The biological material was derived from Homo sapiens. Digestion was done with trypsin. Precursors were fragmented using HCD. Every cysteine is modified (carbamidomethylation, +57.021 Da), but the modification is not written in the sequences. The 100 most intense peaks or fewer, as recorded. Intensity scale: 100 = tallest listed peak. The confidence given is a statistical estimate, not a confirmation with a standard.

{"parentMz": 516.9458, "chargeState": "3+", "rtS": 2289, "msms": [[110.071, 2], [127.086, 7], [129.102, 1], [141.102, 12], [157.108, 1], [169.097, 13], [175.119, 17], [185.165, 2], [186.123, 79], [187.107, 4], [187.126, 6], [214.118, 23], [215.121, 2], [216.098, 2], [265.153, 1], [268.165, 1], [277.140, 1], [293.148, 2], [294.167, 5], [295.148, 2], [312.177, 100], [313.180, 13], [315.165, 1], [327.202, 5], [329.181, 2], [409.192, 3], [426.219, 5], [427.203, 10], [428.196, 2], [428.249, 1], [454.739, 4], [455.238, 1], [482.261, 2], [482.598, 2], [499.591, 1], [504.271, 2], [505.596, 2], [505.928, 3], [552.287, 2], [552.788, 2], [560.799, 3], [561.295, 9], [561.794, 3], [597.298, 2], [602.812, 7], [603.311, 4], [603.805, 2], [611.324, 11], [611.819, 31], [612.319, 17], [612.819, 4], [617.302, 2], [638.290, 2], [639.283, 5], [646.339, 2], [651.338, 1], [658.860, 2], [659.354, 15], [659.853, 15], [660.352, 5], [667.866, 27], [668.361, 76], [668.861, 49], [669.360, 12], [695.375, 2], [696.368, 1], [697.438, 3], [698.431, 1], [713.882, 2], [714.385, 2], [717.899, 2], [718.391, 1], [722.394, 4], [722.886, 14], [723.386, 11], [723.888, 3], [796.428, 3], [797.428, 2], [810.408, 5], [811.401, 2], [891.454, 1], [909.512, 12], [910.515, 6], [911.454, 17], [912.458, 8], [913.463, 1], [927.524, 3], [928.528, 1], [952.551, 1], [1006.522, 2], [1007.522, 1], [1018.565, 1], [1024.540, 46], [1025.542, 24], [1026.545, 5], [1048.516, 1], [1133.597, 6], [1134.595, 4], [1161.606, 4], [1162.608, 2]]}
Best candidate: NVLTNVLRPDN(deam)HR [0.99]
Theoretical neutral mass: 1547.8168 Da
Error: -0.8 ppm
Intensity explained: 63%
Peak annotations: 110.071: H immonium; 157.108: y1-H2O+; 175.119: y1+; 186.123: a2+; 187.126: a2+ isotope; 214.118: b2+; 215.121: b2+ isotope; 216.098: int(TN); 294.167: y2-H2O+; 295.148: y2-NH3+; 312.177: y2+; 313.180: y2+ isotope; 315.165: int(TNV); 327.202: b3+; 329.181: int(LTN); 409.192: y3-H2O+; 427.203: y3+; 428.249: b4+; 454.739: y7++; 455.238: y7++ isotope; 504.271: y8++; 552.287: y9-H2O++; 552.788: y9-H2O++ isotope; 561.295: y9++; 561.794: y9++ isotope; 602.812: y10-H2O++; 603.311: y10-H2O++ isotope; 611.819: y10++; 612.319: y10++ isotope; 612.819: y10++ 2nd isotope; 639.283: y5+; 659.354: y11-H2O++; 659.853: y11-H2O++ isotope; 660.352: y11-H2O++ 2nd isotope; 668.361: y11++; 668.861: y11++ isotope; 669.360: y11++ 2nd isotope; 717.899: y12++